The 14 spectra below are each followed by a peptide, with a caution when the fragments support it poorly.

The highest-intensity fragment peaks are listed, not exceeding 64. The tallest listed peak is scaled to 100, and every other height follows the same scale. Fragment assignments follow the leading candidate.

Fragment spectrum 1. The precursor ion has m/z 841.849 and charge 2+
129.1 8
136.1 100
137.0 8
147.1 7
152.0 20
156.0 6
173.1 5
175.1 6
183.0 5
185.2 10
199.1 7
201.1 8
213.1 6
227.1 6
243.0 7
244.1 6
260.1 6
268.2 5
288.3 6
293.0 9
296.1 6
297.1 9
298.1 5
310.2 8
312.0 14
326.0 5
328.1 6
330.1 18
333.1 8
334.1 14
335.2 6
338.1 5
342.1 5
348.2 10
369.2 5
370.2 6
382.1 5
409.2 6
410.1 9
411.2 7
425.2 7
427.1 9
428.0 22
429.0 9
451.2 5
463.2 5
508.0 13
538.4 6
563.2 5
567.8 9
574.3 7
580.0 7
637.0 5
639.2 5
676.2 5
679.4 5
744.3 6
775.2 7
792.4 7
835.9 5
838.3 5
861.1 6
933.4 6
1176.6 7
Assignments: no ion series assigned
Shortlist: unknown

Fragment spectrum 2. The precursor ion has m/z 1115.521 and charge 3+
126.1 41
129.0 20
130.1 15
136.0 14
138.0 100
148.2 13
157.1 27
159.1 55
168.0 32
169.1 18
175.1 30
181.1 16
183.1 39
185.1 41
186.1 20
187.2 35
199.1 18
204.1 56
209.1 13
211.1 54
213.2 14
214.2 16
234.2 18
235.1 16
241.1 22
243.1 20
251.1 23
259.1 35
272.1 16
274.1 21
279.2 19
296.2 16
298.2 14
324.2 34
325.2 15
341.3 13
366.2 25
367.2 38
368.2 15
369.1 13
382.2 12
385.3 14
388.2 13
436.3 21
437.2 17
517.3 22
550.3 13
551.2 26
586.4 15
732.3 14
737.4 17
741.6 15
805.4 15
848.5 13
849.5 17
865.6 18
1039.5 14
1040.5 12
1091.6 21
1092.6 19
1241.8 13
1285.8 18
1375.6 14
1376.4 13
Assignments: no ion series assigned
Shortlist: unidentified

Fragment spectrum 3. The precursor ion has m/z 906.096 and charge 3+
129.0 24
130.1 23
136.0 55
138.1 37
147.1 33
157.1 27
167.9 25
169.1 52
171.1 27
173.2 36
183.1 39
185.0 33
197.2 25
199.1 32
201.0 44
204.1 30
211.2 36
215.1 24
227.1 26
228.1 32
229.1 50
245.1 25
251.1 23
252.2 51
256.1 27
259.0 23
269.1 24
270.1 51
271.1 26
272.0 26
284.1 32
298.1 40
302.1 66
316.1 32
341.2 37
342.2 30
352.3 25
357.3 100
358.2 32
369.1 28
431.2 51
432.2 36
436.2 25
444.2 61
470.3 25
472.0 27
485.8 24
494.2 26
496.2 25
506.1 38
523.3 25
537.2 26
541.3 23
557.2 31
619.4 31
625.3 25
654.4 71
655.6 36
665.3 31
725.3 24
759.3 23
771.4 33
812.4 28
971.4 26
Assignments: no ion series assigned
Shortlist: unassigned

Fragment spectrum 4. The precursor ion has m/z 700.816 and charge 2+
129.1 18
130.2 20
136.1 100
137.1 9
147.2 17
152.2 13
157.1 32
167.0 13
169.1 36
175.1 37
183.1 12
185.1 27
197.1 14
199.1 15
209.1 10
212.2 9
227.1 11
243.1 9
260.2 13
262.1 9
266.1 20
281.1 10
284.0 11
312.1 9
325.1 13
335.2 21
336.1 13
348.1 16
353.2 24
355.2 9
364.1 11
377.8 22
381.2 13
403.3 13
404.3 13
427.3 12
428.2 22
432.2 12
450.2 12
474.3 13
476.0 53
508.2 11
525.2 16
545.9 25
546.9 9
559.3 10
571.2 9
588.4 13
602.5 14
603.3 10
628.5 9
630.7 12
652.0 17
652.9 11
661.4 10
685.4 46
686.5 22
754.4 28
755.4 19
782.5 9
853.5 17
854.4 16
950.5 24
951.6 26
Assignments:
175.1	y(1) +R
403.3	y(3) +LD
474.3	y(4) +A
588.4	y(5) +N
685.4	y(6) +P
951.6	y(8) +VS[Phospho]
169.1	b(2) +[Gln->pyro-Glu]-QG
266.1	b(3) +P
353.2	b(4) +S
450.2	b(5) +P
157.1	y(1)-H2O
754.4	y(7)-H3PO4
853.5	y(8)-H3PO4
950.5	y(9)-H3PO4
476.0	y(9)-H3PO4++
335.2	b(4)-H2O
432.2	b(5)-H2O
325.1	a(4)
652.0	p-H3PO4++
686.5	y(6) isotope
Shortlist: {"[Gln->pyro-Glu]-QGPSPVS[Phospho]PNALDR": "confident"}
Chemical formula: C56H90N17O23P
Organism: Mus musculus
Stretches of unproven order: Q1-G2, V6-S7, L11-D12

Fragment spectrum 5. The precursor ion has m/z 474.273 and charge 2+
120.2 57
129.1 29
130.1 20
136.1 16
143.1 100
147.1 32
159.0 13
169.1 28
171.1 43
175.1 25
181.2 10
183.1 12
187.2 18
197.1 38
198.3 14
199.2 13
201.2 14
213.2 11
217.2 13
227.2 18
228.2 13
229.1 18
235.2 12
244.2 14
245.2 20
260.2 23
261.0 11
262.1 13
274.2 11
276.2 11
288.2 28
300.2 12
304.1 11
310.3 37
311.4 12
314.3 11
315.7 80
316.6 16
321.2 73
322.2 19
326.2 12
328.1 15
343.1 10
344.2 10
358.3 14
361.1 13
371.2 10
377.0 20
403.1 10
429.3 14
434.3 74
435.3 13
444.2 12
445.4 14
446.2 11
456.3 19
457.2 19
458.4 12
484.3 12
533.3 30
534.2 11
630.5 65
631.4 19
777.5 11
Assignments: no ion series assigned
Shortlist: no reliable match

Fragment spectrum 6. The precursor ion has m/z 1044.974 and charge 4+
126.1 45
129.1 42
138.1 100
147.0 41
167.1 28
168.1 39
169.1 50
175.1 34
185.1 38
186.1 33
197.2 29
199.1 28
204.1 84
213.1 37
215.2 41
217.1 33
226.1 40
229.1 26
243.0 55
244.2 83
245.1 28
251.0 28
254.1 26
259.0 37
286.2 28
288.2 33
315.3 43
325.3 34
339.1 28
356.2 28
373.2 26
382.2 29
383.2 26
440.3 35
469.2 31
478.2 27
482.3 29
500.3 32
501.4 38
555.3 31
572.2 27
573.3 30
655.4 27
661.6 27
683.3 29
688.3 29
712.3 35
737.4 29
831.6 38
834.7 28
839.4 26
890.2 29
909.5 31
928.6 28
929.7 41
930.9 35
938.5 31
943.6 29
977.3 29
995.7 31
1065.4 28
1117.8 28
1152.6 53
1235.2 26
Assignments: no ion series assigned
Shortlist: no confident match

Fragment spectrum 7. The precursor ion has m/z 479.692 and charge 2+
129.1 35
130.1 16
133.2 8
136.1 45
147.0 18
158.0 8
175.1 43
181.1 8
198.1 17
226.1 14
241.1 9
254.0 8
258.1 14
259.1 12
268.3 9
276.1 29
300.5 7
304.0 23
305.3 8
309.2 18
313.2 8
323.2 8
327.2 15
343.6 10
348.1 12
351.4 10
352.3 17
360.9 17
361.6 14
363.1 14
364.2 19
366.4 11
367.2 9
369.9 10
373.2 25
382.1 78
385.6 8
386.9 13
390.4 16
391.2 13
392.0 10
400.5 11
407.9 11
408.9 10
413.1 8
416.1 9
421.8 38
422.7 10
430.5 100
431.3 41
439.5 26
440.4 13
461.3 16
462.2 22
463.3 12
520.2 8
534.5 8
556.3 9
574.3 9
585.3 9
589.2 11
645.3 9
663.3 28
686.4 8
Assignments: no ion series assigned
Shortlist: none found

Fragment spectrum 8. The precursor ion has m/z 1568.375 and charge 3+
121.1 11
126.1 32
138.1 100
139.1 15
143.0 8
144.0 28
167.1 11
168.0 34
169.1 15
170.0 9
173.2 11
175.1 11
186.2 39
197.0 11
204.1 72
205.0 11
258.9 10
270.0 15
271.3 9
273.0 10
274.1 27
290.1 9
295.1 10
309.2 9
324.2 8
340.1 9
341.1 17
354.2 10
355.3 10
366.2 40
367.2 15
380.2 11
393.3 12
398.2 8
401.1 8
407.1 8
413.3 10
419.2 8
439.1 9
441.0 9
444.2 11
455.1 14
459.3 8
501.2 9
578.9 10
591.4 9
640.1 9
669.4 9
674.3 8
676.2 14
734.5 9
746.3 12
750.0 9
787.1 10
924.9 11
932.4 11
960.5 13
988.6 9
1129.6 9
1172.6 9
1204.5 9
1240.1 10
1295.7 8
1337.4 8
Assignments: no ion series assigned
Shortlist: no peptide assigned

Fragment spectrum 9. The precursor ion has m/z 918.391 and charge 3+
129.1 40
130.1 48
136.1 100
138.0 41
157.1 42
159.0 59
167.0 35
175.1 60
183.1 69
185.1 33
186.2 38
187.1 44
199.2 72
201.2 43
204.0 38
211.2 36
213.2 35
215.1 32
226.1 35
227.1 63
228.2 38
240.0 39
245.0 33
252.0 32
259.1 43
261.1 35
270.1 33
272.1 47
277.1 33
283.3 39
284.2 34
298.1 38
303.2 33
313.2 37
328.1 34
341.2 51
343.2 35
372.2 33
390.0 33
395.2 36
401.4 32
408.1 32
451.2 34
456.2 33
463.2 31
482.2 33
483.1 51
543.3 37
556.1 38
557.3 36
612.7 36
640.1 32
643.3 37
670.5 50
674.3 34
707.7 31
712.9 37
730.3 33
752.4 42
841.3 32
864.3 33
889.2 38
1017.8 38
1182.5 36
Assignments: no ion series assigned
Shortlist: unassigned

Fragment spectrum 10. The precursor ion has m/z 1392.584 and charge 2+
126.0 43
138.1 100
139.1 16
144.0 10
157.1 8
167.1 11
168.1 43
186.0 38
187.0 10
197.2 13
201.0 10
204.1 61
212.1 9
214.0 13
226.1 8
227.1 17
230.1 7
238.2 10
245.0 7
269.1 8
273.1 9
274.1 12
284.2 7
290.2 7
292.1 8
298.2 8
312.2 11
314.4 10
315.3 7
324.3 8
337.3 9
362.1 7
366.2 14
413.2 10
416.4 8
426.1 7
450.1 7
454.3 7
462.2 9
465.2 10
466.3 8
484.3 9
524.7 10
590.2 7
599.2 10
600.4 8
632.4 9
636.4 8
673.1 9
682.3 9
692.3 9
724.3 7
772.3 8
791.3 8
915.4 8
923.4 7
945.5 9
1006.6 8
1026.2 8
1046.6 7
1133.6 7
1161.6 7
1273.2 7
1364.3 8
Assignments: no ion series assigned
Shortlist: no confident match

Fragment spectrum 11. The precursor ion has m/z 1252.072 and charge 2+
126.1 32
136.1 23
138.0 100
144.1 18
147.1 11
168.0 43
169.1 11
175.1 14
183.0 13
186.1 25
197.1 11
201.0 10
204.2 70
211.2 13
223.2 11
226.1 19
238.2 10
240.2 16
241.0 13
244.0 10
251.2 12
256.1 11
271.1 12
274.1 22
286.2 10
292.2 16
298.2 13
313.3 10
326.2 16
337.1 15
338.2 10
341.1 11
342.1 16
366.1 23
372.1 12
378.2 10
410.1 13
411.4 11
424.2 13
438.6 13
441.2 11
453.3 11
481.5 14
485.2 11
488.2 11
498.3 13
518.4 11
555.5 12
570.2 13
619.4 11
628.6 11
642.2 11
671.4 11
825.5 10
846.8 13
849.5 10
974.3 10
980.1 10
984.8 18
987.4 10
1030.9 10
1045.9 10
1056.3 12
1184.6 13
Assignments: no ion series assigned
Shortlist: no confident match

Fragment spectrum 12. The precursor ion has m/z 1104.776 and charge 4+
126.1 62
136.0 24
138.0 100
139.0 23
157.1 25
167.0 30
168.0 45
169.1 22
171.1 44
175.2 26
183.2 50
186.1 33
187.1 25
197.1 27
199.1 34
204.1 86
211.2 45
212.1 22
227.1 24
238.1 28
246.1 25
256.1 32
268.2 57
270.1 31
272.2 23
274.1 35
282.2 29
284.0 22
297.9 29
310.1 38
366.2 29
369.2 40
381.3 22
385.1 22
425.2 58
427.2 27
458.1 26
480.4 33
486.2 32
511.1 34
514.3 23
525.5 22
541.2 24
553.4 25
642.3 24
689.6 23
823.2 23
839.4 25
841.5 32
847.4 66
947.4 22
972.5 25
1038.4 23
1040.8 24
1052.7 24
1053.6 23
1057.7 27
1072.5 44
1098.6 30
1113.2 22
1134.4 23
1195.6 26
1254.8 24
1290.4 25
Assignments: no ion series assigned
Shortlist: unidentified

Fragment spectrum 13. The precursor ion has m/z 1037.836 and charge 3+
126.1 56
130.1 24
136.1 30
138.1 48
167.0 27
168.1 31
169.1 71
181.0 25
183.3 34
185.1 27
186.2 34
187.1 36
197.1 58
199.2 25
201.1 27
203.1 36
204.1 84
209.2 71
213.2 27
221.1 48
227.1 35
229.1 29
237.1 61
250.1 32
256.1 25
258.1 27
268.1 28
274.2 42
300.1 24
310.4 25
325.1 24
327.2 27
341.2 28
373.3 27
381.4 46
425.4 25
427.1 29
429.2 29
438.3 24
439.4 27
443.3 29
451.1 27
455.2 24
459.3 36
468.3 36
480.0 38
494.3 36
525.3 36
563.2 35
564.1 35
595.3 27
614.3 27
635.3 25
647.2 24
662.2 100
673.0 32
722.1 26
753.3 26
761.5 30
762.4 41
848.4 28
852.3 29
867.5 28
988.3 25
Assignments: no ion series assigned
Shortlist: no peptide assigned

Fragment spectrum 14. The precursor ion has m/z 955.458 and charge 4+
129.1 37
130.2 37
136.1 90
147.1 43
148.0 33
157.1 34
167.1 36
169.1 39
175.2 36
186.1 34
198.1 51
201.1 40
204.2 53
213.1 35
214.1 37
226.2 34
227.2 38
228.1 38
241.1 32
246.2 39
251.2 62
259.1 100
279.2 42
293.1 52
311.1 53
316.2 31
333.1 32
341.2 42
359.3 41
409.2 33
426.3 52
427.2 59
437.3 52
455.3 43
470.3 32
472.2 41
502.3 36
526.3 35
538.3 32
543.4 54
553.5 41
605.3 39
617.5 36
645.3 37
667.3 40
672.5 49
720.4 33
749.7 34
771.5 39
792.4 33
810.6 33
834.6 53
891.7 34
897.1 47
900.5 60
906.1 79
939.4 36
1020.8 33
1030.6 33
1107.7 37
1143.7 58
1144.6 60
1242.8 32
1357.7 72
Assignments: no ion series assigned
Shortlist: no peptide assigned

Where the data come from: organism=Mus musculus. Instrument of acquisition: Orbitrap Fusion Lumos. The fragment scans are low resolution (about ±0.5 m/z).